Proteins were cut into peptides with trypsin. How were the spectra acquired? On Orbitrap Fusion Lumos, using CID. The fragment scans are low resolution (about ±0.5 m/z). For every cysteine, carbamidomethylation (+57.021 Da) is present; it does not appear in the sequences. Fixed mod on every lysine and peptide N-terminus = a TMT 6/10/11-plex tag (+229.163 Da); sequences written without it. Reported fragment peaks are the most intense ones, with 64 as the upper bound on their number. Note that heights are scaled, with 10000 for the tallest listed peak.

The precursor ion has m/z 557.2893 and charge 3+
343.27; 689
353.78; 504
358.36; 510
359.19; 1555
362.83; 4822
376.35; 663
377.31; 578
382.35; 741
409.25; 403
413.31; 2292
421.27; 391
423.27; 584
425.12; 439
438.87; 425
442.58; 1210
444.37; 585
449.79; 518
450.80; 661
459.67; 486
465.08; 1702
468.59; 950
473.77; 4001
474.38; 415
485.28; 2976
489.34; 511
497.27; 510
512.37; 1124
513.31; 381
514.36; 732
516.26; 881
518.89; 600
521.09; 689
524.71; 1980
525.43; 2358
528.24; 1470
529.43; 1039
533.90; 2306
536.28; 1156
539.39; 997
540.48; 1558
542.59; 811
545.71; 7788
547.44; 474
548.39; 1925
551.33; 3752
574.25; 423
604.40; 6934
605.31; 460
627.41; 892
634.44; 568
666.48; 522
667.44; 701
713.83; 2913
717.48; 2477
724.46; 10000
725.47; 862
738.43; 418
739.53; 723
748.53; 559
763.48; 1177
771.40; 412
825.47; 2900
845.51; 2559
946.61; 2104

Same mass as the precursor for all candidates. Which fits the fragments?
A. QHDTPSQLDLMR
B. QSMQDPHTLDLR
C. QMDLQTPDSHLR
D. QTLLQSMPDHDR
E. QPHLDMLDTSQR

It is C, QMDLQTPDSHLR.

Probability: 0.99
Fragment ions: {"358.36": "b1", "362.83": "y6^2+", "413.31": "y7^2+", "473.77": "b6^2+", "489.34": "b2", "512.37": "y4", "533.90": "y9^2+", "551.33": "parent-H2O^3+", "604.40": "b3", "605.31": "b3 M+1", "627.41": "y5", "717.48": "b4", "724.46": "y6", "725.47": "y6 M+1", "748.53": "b11^2+", "825.47": "y7", "845.51": "b5", "946.61": "b6"}